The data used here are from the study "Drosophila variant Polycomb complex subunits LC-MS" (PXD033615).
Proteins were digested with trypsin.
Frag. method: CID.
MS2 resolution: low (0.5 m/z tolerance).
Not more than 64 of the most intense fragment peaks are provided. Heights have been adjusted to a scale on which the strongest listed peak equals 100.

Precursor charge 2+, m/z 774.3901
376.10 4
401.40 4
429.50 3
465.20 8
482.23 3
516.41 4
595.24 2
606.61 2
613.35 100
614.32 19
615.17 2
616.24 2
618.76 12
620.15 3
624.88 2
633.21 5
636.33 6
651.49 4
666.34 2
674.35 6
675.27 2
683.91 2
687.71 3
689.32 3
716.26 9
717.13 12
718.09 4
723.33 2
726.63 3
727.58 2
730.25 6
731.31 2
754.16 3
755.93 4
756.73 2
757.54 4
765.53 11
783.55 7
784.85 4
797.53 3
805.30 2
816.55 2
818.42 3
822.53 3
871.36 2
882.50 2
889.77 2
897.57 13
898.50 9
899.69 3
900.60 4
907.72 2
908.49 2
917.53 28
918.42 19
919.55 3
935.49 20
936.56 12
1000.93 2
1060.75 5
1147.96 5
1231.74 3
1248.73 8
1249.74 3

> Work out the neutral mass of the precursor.
1546.766 Da; that is (m/z − 1.00728) times 2.

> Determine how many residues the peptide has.
Number of residues: 15.

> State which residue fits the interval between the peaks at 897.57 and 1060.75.
The peaks are 163.18 apart, matching tyrosine (Y) with residue mass 163.06.

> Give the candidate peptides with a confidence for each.
- AEVTSYNGIPSGPQK (99%)

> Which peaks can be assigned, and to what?
y4 (429.50), y5 (516.41), y6 (613.35), y7 (726.63), y8 (783.55), y9 (897.57), y10 (1060.75), y12 (1248.73), b4 (401.40), b6 (651.49), b8 (822.53), b9 (935.49), y12-NH3 (1231.74), b9-H2O (917.53), y6 13C (614.32), y9 13C (898.50), b9-H2O 13C (918.42), b9 13C (936.56), y12 13C (1249.74)